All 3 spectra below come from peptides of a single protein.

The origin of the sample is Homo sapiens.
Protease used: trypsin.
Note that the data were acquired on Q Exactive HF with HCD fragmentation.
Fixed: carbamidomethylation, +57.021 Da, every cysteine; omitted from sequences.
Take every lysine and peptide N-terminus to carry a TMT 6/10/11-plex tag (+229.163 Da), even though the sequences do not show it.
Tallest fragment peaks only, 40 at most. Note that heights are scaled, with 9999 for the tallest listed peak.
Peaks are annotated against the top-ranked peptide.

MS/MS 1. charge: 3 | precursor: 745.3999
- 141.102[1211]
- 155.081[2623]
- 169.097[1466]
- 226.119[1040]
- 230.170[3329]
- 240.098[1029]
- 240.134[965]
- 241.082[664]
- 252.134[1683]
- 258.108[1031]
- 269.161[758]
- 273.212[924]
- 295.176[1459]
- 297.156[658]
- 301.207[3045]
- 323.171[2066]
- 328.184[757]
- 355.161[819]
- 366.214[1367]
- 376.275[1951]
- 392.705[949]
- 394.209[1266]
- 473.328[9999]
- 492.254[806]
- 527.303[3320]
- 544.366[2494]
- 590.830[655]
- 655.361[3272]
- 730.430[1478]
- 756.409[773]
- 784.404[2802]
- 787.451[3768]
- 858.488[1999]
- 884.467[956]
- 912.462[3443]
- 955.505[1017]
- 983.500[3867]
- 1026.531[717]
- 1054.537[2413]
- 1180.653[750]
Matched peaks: 473.328 (y(2)), 983.500 (b(7)), 787.451 (y(6)), 912.462 (b(6)), 230.170 (intact tag), 527.303 (b(3)), 655.361 (b(4)), 301.207 (b(1)), 784.404 (b(5)), 155.081 (internal-PG), 544.366 (y(3)), 1054.537 (b(8)), 323.171 (internal-APGP), 858.488 (y(7)), 376.275 (y(1)), 252.134 (internal-PGP), 730.430 (y(5)), 169.097 (internal-AP), 394.209 (internal-PGPAA), 141.102 (internal-AP-CO), 226.119 (internal-APG), 258.108 (internal-EQ), 240.098 (internal-EQ-H2O), 955.505 (a(7)), 240.134 (internal-AAP), 884.467 (a(6)), 273.212 (a(1)), 355.161 (internal-PEQ), 756.409 (a(5)), 1180.653 (y(11)), 297.156 (internal-AAPG), 590.830 (y(11) 2+)
Peptide: APEQEQAAPGPAAGGEAPK
Match confidence: 0.99

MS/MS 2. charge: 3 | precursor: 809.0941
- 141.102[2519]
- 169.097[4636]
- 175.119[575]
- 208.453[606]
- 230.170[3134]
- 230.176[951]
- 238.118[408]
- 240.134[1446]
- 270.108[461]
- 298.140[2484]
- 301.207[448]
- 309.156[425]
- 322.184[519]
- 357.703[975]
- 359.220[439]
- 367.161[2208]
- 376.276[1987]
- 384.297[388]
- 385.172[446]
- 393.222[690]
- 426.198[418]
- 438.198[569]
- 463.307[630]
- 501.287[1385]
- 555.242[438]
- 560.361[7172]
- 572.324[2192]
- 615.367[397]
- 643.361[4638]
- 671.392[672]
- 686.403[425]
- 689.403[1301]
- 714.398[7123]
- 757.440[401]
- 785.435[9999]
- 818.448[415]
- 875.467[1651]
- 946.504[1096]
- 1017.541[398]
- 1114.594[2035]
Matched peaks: 785.435 (b(7)), 560.361 (y(3)), 714.398 (b(6)), 643.361 (b(5)), 169.097 (internal-AP), 230.170 (intact tag), 141.102 (internal-AP-CO), 298.140 (internal-PAE), 572.324 (b(4)), 1114.594 (y(9)), 376.276 (y(1)), 875.467 (y(6)), 240.134 (internal-AAP), 501.287 (b(3)), 689.403 (y(4)), 946.504 (y(7)), 671.392 (y(4)-H2O), 463.307 (y(2)), 301.207 (b(1)), 385.172 (internal-PAES), 555.242 (internal-PAAGEE), 686.403 (a(6)), 426.198 (internal-PAAGE), 818.448 (y(5)), 757.440 (a(7)), 1017.541 (y(8)), 615.367 (a(5))
Peptide: AAEAAAAPAESAAPAAGEEPSK
Match confidence: 0.99

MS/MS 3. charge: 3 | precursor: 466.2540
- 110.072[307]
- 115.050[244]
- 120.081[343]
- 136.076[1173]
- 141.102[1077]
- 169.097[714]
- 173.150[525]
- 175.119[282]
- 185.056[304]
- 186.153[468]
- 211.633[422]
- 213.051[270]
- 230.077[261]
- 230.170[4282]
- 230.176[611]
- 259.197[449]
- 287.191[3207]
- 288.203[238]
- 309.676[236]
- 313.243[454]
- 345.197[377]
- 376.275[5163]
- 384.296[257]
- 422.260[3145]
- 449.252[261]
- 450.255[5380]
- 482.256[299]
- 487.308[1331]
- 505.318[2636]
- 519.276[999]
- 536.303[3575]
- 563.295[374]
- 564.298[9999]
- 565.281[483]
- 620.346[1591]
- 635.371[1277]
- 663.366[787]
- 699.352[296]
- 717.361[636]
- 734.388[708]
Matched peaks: 564.298 (b(3)), 450.255 (b(2)), 376.275 (y(1)), 230.170 (intact tag), 536.303 (a(3)), 287.191 (b(1)), 422.260 (a(2)), 505.318 (y(2)), 620.346 (y(3)), 487.308 (y(2)-H2O), 635.371 (a(4)), 136.076 (imm. Y), 663.366 (b(4)), 734.388 (y(4)), 717.361 (y(4)-NH3), 259.197 (a(1)), 230.077 (internal-ND)
Peptide: GYNVNDEK
Match confidence: 0.99

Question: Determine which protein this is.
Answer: Brain acid soluble protein 1 (BASP1, P80723).

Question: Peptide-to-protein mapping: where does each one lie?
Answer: GYNVNDEK (11-18), APEQEQAAPGPAAGGEAPK (103-121), AAEAAAAPAESAAPAAGEEPSK (122-143).

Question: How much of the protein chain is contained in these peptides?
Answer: Coverage by residue: 49 of 227 (22%).